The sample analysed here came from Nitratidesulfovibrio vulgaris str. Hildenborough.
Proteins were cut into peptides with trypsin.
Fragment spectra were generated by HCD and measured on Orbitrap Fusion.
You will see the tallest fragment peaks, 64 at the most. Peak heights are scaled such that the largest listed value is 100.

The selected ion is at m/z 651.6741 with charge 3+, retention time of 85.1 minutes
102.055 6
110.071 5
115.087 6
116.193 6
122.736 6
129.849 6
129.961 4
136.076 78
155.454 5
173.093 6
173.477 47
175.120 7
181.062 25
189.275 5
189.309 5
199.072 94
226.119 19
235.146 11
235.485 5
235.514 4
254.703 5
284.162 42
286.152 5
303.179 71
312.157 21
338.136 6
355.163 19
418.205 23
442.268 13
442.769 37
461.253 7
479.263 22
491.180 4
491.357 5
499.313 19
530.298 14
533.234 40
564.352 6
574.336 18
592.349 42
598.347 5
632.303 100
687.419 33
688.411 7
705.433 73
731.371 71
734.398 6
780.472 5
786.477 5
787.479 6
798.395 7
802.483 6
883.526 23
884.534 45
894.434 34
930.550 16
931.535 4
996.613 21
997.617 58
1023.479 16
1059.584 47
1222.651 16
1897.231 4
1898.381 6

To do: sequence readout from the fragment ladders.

Precursor: m/z 651.6741; charge: 3+; neutral mass: 1952.000 Da.

y series (read from the C-terminus; start 19.018, water plus a proton):
y1 175.120: +156.102 = R
y2 303.179: +128.059 = Q
y3 418.205: +115.026 = D
y4 533.234: +115.029 = D
y5 632.303: +99.069 = V
y6 731.371: +99.068 = V
y7 894.434: +163.063 = Y
y8 1023.479: +129.045 = E
What is left from the last y ion to MH+: 929.53 = a stretch of undetermined residues

b series, read from the N-terminus, beginning at a proton (1.007):
b? 479.263: +478.256 = a stretch of undetermined residues
b? 592.349: +113.086 = L/I
b? 705.433: +113.084 = L/I
b? 802.483: +97.050 = P
b? 930.550: +128.067 = Q
b? 1059.584: +129.034 = E
b? 1222.651: +163.067 = Y

Partial sequence: [gap 478.256]LLPQEYVVDDQR. Mass does not tell L from I, so L stands for either.

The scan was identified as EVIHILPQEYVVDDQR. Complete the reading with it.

- EVIH: calculated 478.254, observed 478.256
Its calculated mass is 1952.000 Da, and the precursor gives 1952.000.

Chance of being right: 99%
Matched peaks: y5 = 632.303, Imm-Y = 136.076, b6 = 705.433, y6 = 731.371, y2 = 303.179, b9 = 1059.584, b5 = 592.349, y4 = 533.234, y7 = 894.434, b6-H2O = 687.419, y3 = 418.205, b4 = 479.263, int(PQ) = 226.119, int(PQE) = 355.163, b5-H2O = 574.336, b10 = 1222.651, y8 = 1023.479, b8 = 930.550, b9^2 = 530.298, b4-H2O = 461.253, y1 = 175.120, a5 = 564.352, b7 = 802.483, a1 = 102.055, y2-NH3 = 286.152, Imm-H = 110.071